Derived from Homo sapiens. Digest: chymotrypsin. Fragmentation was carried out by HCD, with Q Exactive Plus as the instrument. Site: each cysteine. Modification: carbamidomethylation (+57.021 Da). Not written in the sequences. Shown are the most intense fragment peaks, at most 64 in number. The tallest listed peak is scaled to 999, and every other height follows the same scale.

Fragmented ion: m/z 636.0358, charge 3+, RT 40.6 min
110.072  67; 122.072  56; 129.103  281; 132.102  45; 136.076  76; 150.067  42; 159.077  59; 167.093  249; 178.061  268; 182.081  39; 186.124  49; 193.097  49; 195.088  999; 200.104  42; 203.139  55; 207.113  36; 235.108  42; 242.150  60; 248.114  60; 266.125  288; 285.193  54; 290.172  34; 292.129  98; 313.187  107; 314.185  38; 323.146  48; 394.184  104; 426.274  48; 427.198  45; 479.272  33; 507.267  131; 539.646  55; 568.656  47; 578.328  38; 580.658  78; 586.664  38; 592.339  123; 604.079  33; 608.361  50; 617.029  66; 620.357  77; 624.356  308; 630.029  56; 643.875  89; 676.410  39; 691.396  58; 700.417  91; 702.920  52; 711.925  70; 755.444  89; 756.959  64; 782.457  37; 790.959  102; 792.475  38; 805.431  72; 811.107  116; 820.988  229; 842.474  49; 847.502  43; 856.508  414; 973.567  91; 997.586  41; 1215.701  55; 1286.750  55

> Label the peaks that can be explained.
132.102 y1 +L, 203.139 y2 +A, 290.172 y3 +S, 973.567 y10, 1215.701 y13 +GGK, 608.361 y13(2+), 1286.750 y14 +A, 643.875 y14(2+), 700.417 y15(2+) +I, 756.959 y16(2+) +I, 792.475 y17(2+) +A, 820.988 y18(2+) +G, 856.508 y19(2+) +A, 617.029 y20(3+) +H, 195.088 b2 +GH, 266.125 b3 +A, 323.146 b4 +G, 394.184 b5 +A, 507.267 b6 +I, 620.357 b7 +I, 805.431 b10 +AGG, 847.502 y19-H2O(2+), 248.114 b3-H2O, 167.093 a2, 479.272 a6, 630.029 precursor-H2O(3+), 159.077 SA internal, 186.124 GK internal, 200.104 AGA internal, 242.150 GAI internal, 313.187 AGAI internal, 314.185 AGGK internal, 110.072 immonium H

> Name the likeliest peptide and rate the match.
GHAGAIIAGGKGGAKEKISAL [99%]